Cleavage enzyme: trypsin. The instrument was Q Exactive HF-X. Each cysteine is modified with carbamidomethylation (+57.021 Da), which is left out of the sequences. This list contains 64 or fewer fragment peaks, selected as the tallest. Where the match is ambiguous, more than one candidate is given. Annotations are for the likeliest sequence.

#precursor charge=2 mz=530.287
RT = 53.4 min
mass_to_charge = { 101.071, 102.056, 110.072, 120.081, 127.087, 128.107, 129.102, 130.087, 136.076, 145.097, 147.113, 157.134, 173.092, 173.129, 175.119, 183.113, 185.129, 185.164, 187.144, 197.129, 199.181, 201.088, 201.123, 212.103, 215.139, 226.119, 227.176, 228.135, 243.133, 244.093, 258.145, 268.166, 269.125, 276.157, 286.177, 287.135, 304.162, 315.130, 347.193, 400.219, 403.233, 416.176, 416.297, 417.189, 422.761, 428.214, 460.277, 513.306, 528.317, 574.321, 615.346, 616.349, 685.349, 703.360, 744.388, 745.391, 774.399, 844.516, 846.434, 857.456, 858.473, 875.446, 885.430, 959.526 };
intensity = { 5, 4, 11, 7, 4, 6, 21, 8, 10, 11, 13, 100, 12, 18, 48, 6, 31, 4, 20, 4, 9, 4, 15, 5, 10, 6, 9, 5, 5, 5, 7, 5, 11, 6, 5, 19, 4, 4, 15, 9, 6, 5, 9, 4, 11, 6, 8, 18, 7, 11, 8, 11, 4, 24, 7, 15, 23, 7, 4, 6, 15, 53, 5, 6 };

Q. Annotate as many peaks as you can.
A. 147.113 -> y1, 276.157 -> y2, 347.193 -> y3, 460.277 -> y4, 574.321 -> y5, 703.360 -> y6, 774.399 -> y7, 875.446 -> y8, 185.129 -> b2, 286.177 -> b3, 129.102 -> y1-H2O, 130.087 -> y1-NH3, 258.145 -> y2-H2O, 685.349 -> y6-H2O, 268.166 -> b3-H2O, 157.134 -> a2, 145.097 -> int. TA-CO, 173.092 -> int. TA, 187.144 -> int. IT-CO, 197.129 -> int. IT-H2O, 201.088 -> int. AE, 215.139 -> int. IT, 228.135 -> int. NL, 244.093 -> int. EN, 315.130 -> int. AEN, 416.176 -> int. TAEN, 428.214 -> int. AENL, 102.056 -> imm. E

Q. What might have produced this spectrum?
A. AITAENLAEK
Certainty: 0.99

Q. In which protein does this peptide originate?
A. Mitochondrial 3-ketoacyl-coa thiolase (DPMN_008950, A0A9D4N0A8, Dreissena polymorpha), residues 165 to 174.

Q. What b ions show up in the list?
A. b2 and b3.